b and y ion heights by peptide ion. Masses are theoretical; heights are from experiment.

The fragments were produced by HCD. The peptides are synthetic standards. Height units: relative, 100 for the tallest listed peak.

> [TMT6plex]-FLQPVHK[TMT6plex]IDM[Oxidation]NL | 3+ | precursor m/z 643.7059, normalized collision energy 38
-----
> m=618.38 h=100 = b3
> m=490.32 h=35 = b2
> m=814.50 h=26 = b5
> m=476.28 h=16 = b6^2
> m=377.24 h=15 = b1
> m=654.91 h=15 = b7^2
> m=768.97 h=8 = b9^2
> m=558.31 h=6 = y7^2
> m=715.43 h=5 = b4
> m=978.55 h=4 = y6
> m=1115.61 h=4 = y7
> m=393.18 h=3 = y3
> m=711.46 h=3 = b8^2
> m=951.56 h=3 = b6
> m=132.10 h=2 = y1
> m=246.14 h=2 = y2
> m=656.37 h=2 = y9^2
-----

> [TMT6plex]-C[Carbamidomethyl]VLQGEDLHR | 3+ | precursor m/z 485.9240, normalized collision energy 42
-----
> m=390.20 h=100 = b1
> m=489.27 h=80 = b2
> m=175.12 h=40 = y1
> m=425.26 h=30 = y3
> m=602.35 h=23 = b3
> m=726.35 h=20 = y6
> m=312.18 h=15 = y2
> m=540.29 h=14 = y4
> m=156.59 h=3 = y2^2
> m=669.33 h=3 = y5
> m=854.41 h=3 = y7
> m=213.13 h=2 = y3^2
> m=730.41 h=2 = b4
> m=787.43 h=2 = b5
> m=270.65 h=1 = y4^2
-----

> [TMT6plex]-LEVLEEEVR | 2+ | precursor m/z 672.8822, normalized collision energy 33
-----
> m=274.19 h=100 = y2
> m=1071.58 h=82 = b7
> m=175.12 h=51 = y1
> m=813.49 h=44 = b5
> m=942.53 h=42 = b6
> m=1002.51 h=42 = y8
> m=343.25 h=37 = b1
> m=684.45 h=35 = b4
> m=472.30 h=32 = b2
> m=571.37 h=32 = b3
> m=532.27 h=24 = y4
> m=873.47 h=20 = y7
> m=403.23 h=18 = y3
> m=1170.65 h=17 = b8
> m=774.40 h=13 = y6
> m=661.32 h=6 = y5
-----

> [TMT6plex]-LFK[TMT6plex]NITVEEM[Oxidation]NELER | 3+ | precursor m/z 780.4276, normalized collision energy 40
-----
> m=175.12 h=100 = y1
> m=481.32 h=79 = b4^2
> m=588.38 h=74 = b6^2
> m=343.25 h=61 = b1
> m=702.44 h=52 = b8^2
> m=537.86 h=48 = b5^2
> m=637.92 h=38 = b7^2
> m=766.96 h=32 = b9^2
> m=417.25 h=29 = y3
> m=490.32 h=23 = b2
> m=424.29 h=21 = b3^2
> m=660.33 h=19 = y5
> m=961.62 h=10 = b4
> m=304.16 h=9 = y2
> m=546.29 h=7 = y4
> m=1175.76 h=7 = b6
> m=1074.71 h=5 = b5
> m=847.58 h=4 = b3
> m=840.48 h=3 = b10^2
> m=1065.45 h=3 = y8
> m=1274.82 h=3 = b7
> m=936.41 h=1 = y7
-----

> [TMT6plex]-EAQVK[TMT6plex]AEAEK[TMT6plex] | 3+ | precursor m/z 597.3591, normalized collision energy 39
-----
> m=376.28 h=100 = y1
> m=359.21 h=80 = b1
> m=716.43 h=79 = y9^2
> m=607.86 h=77 = b7^2
> m=576.36 h=66 = y3
> m=558.31 h=58 = b3
> m=507.82 h=53 = b5^2
> m=776.44 h=49 = y5
> m=707.90 h=43 = b9^2
> m=705.40 h=40 = y4
> m=430.25 h=38 = b2
> m=567.35 h=38 = y6^2
> m=616.88 h=32 = y7^2
> m=657.38 h=29 = b4
> m=505.32 h=28 = y2
> m=543.34 h=28 = b6^2
> m=643.38 h=24 = b8^2
> m=680.91 h=17 = y8^2
-----